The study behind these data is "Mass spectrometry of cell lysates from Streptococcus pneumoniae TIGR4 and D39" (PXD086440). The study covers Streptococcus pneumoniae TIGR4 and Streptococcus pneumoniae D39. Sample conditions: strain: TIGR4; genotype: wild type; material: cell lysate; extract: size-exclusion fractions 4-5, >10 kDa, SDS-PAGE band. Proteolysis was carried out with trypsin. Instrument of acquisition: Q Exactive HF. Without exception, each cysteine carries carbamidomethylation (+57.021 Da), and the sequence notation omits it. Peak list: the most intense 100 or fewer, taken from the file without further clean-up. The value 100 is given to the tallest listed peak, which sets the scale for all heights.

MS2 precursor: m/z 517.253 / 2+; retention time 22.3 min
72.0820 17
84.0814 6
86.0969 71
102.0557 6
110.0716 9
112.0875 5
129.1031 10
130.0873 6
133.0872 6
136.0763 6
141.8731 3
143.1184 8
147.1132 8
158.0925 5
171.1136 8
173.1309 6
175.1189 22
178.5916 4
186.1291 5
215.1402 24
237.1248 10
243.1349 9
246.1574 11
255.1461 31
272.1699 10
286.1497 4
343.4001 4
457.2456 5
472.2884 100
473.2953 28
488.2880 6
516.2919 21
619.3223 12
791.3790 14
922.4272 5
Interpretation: IEGDMLEAR, almost certain, 99%
Formula: C42H72N12O16S; Calculated mass: 1032.4910 Da; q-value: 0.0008; Source protein: DNA mismatch repair protein MutS (mutS, Q04I96); Location: 496-504; Species: Streptococcus pneumoniae; Neutral mass: 1032.491 Da; Stretches of unproven order: I1-E2, G3-D4, L6-E7
Fragment matches: L/I immonium 86.10 | E immonium 102.06 | R-NH3 immonium 112.09 | y1-NH3 158.09 | y1 175.12 | a2 215.14 | b2 243.13 | y2 246.16 | y4 488.29 | y5 619.32 | y7 791.38